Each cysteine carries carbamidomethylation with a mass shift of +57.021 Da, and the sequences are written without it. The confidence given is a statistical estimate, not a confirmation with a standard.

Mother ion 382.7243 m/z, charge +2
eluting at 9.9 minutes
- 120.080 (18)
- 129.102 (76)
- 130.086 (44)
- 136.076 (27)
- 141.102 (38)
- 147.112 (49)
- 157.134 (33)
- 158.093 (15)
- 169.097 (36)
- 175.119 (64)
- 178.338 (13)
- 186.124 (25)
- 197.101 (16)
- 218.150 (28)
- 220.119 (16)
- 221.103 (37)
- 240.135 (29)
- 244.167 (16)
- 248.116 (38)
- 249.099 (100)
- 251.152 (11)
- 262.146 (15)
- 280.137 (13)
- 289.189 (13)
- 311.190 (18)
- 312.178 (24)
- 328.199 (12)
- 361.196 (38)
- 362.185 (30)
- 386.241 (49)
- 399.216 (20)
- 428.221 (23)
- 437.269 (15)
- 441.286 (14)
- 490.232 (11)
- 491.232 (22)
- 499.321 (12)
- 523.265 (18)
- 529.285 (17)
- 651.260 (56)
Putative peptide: QHIPAAK, 99%
Chemical formula: C34H57N11O9 | Calculated monoisotopic mass: 763.4341 Da | Precursor error: -0.0 ppm | Bond coverage: 5 of 6 | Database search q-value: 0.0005 | Source protein: ABC-type organic anion transporter ABCA8B (Abca8b, Q8K440) | Position in protein: 730-736 | Measured neutral mass: 763.434 Da
Matched peaks: 129.102 y1-H2O | 130.086 y1-NH3 | 147.112 y1 | 218.150 y2 | 240.135 int. PAA | 248.116 b2-H2O | 249.099 b2-NH3 | 289.189 y3 | 361.196 b3-H2O | 362.185 b3-NH3 | 386.241 y4 | 499.321 y5 | 529.285 b5-H2O

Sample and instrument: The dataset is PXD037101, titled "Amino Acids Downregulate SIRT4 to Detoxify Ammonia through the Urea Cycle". This one is from Mus musculus. Conditions of this sample: material: liver; extract: carbamyl-lysine peptide immunoenrichment. Digestion was done with trypsin. Which instrument and fragmentation? Orbitrap Fusion Lumos and HCD.